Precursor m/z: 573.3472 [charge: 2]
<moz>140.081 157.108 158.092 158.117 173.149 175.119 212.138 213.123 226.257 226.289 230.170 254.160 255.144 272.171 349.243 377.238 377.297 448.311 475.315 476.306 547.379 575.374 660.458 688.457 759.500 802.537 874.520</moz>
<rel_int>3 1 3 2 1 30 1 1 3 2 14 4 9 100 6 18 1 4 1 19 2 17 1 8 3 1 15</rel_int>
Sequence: [+229.1629]-FVVLADPR (firm, 99%)
Formula: C51[13C]4H89N12[15N]O13
Calculated mass: 1144.6807 Da
Intensity explained: 93%
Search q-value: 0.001
Protein match: Trafficking protein particle complex subunit 4 (TRAPPC4, Q9Y296)
Protein positions: 155-162
Protein's organism: Homo sapiens
Precursor neutral mass: 1144.680 Da
Order not fixed by the main ion series: none
Assignments:
272.171,y2
175.119,y1
476.306,b2
377.238,b1
575.374,b3
874.520,b6
230.170,intact tag
255.144,y2-NH3
688.457,b4
349.243,a1
254.160,y2-H2O
448.311,a2
759.500,b5
158.092,y1-NH3
547.379,a3
157.108,y1-H2O

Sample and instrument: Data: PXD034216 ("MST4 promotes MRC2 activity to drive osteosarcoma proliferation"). The sample was prepared from Homo sapiens. Conditions of this sample: strain: SaOS-2; material: osteosarcoma cells; tmt mix: MST4 overexpression and empty vector control, three replicates each. Protein digestion was performed with trypsin. The mass spectrometer used was Orbitrap Fusion, with HCD as the fragmentation method.